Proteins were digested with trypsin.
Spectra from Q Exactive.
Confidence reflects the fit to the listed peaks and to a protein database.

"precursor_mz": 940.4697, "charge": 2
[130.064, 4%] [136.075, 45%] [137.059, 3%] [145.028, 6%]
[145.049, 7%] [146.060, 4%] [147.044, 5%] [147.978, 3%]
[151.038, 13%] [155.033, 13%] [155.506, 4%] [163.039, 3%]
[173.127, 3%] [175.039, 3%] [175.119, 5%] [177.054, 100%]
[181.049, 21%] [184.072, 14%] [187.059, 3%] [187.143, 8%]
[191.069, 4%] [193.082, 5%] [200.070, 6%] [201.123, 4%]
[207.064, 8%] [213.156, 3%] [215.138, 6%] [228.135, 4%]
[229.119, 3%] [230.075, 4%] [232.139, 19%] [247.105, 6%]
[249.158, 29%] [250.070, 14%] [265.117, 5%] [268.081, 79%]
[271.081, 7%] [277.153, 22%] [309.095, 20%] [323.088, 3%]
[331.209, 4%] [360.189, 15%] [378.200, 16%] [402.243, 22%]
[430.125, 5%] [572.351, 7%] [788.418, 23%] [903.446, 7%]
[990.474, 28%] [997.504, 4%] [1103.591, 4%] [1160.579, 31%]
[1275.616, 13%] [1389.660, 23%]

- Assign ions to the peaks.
  136.075: immonium Y
1160.579: y12
249.158: a2
990.474: y10
1389.660: y14
788.418: y8
402.243: y4
277.153: b2
232.139: y2
378.200: b3
360.189: b3-H2O
1275.616: y13
187.143: internal TL-CO
903.446: y9
572.351: y6
215.138: internal TL
247.105: internal YT-H2O
175.119: y1
265.117: internal YT
228.135: internal LN
230.075: internal ND
1103.591: y11
201.123: internal LS
331.209: y3
173.127: internal LS-CO

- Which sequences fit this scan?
  IYTLNDGLSDSEAVAVGR
Match probability: 0.99

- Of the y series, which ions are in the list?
  y1, y2, y3, y4, y6, y8, y9, y10, y11, y12, y13 and y14.